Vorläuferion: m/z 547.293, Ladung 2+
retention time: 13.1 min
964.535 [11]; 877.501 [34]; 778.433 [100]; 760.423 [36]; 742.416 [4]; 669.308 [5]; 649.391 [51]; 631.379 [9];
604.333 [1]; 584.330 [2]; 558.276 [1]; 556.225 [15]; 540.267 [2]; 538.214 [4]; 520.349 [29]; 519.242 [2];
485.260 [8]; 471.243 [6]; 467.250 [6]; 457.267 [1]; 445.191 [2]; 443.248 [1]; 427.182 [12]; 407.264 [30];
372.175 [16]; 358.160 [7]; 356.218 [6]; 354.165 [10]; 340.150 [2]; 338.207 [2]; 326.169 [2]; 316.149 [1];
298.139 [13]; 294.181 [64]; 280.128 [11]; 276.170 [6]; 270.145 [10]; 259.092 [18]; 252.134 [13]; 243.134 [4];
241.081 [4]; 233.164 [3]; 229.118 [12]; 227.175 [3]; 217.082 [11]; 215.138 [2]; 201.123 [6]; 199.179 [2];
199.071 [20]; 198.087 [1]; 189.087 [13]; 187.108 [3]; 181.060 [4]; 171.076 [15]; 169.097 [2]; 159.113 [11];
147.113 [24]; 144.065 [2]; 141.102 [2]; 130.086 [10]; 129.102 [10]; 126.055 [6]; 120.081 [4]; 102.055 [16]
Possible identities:
* ESVEELLFK (very high, 99%)
Chemical formula: C50H80N10O17
Calculated monoisotopic mass: 1092.5703 Da
Matched intensity: 87%
Residues whose order the peaks leave open: none
Assigned peaks: 778.433 -> y6, 294.181 -> y2, 649.391 -> y5, 760.423 -> y6-H2O, 877.501 -> y7, 407.264 -> y3, 520.349 -> y4, 147.113 -> y1, 199.071 -> b2-H2O, 259.092 -> EE internal, 372.175 -> EEL internal, 102.055 -> a1, 556.225 -> b5-H2O, 189.087 -> a2, 298.139 -> b3-H2O, 229.118 -> VE internal, 427.182 -> b4-H2O, 159.113 -> SV-CO internal, 217.082 -> b2, 964.535 -> y8, 129.102 -> y1-H2O, 354.165 -> EEL-H2O internal, 130.086 -> y1-NH3, 631.379 -> y5-H2O, 485.260 -> EELL internal, 358.160 -> VEE internal, 201.123 -> VE-CO internal, 276.170 -> y2-H2O, 356.218 -> ELL internal, 471.243 -> VEEL internal, 669.308 -> b6-H2O, 243.134 -> EL internal, 120.081 -> imm F, 241.081 -> EE-H2O internal, 187.108 -> SV internal, 227.175 -> LL internal, 169.097 -> SV-H2O internal, 338.207 -> ELL-H2O internal, 445.191 -> b4, 199.179 -> LL-CO internal, 215.138 -> EL-CO internal, 340.150 -> VEE-H2O internal, 316.149 -> b3

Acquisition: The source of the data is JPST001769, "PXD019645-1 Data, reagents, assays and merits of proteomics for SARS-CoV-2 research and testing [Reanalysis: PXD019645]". Enzymatic digestion was performed using trypsin. The experiment used Orbitrap Fusion Lumos as its mass spectrometer.